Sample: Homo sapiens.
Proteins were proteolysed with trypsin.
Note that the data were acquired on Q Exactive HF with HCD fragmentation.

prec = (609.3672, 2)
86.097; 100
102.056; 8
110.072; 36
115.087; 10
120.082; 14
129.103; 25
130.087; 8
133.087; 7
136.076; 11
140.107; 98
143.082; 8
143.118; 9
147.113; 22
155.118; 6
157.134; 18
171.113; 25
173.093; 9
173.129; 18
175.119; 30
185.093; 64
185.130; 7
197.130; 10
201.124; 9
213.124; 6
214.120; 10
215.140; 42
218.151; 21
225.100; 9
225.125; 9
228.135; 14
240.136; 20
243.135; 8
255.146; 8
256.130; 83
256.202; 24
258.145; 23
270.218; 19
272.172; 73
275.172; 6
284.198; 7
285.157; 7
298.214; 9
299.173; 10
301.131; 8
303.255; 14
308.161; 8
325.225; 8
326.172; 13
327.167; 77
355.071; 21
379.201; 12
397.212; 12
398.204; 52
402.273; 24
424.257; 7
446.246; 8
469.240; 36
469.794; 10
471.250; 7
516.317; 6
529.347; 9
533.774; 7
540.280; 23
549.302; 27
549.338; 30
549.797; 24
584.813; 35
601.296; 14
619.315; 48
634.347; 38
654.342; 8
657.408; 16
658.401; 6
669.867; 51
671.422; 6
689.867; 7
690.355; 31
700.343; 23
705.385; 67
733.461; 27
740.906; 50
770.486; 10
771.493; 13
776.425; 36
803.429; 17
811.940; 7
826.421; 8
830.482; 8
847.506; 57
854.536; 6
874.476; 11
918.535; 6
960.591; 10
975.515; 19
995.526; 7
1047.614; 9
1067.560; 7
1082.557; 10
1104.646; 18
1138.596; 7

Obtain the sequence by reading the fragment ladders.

Precursor neutral mass is 1216.720 Da (m/z 609.3672, charge state 2+).

y ladder, starting at 19.018 for water plus a proton, read from the C-terminus:
y1 147.113: +128.095 = K
y2 218.151: +71.038 = A
y? 402.273: +184.122 = a gap that could be A + L/I
y? 549.338: +147.065 = F
y? 733.461: +184.123 = a gap that could be A + L/I
y? 847.506: +114.045 = N
y? 960.591: +113.085 = L/I
y? 1047.614: +87.023 = S
y? 1104.646: +57.032 = G
The last y ion falls 113.08 short of MH+, which corresponds to L/I

b series, read from the N-terminus, starting from a proton (1.007):
b2 171.113: +170.106 = a gap that could be A + V, or G + L/I
b3 258.145: +87.032 = S

The steps fix LGSLN<gap 184.123>F<gap 184.122>AK, where a mass stands for residues that they leave open. Each L may be isoleucine.

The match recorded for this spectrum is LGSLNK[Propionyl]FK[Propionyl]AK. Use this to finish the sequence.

- K[Propionyl]: calculated 184.121, observed 184.123
- K[Propionyl]: calculated 184.121, observed 184.122
Total: 1216.718 Da calculated, 1216.720 Da from the precursor.

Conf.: 0.90
Labelled peaks: 86.097: immonium L/I, 120.082: immonium F, 129.103: y1-H2O, 130.087: y1-NH3, 143.118: a2, 147.113: y1, 171.113: b2, 201.124: y2-NH3, 218.151: y2, 240.136: b3-H2O, 258.145: b3, 402.273: y3, 424.257: y6²⁺, 516.317: internal-K[Propionyl]FK[Propionyl], 549.338: y4, 733.461: y5, 830.482: y6-NH3, 847.506: y6, 960.591: y7, 1047.614: y8, 1104.646: y9